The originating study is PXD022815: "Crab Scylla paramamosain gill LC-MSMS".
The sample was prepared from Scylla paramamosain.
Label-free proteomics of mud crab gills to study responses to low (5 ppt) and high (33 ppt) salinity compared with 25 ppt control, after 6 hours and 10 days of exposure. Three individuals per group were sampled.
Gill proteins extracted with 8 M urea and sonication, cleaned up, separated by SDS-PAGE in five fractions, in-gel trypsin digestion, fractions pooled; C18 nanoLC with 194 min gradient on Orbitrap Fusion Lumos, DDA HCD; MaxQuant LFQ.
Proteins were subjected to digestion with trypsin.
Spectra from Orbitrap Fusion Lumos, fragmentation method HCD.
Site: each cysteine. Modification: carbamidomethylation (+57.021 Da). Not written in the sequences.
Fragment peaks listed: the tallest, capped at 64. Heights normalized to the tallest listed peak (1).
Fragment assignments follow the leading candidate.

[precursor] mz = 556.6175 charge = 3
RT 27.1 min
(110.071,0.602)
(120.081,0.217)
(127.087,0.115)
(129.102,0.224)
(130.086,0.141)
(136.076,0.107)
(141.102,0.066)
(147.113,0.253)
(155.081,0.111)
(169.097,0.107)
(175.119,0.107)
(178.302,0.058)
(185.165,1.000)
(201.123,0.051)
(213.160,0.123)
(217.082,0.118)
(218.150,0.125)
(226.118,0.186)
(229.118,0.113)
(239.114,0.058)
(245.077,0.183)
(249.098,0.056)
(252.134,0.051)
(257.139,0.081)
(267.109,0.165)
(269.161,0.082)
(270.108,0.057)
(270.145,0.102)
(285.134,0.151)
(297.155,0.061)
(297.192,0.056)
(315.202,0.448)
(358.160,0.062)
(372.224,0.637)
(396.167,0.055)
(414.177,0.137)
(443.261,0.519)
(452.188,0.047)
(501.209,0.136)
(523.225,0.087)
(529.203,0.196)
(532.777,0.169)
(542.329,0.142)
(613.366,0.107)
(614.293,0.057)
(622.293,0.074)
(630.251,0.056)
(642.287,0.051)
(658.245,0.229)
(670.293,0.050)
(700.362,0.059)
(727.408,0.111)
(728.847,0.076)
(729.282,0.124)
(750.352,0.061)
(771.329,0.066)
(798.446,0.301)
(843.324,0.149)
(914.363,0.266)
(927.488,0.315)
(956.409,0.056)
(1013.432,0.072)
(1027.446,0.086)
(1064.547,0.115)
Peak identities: 147.113 y1; 218.150 y2; 315.202 y3; 372.224 y4; 443.261 y5; 542.329 y6; 613.366 y7; 727.408 y8; 798.446 y9; 927.488 y10; 1064.547 y11; 532.777 y11^2; 213.160 b2; 129.102 y1-H2O; 130.086 y1-NH3; 201.123 y2-NH3; 297.192 y3-H2O; 185.165 a2; 127.087 GP-CO internal; 141.102 PA-CO internal; 155.081 GP internal; 169.097 PA internal; 217.082 DE-CO internal; 226.118 AGP internal; 229.118 ID internal; 239.114 HE-CO internal; 245.077 DE internal; 249.098 HE-H2O internal; 257.139 FH-CO internal; 267.109 HE internal; 285.134 FH internal; 297.155 AGPA internal; 358.160 IDE internal; 396.167 EFH-H2O internal; 414.177 EFH internal; 452.188 HEAN internal; 529.203 DEFH internal; 110.071 Imm-H; 120.081 Imm-F
Possible peptides:
1. VIDEFHEANAVAGPAK - confident
PTMs: none | Molecular formula: C74H114N20O24 | Calculated monoisotopic mass: 1666.8315 Da | Precursor error: -0.5 ppm | Stretches of unproven order: V1-I2, D3-F5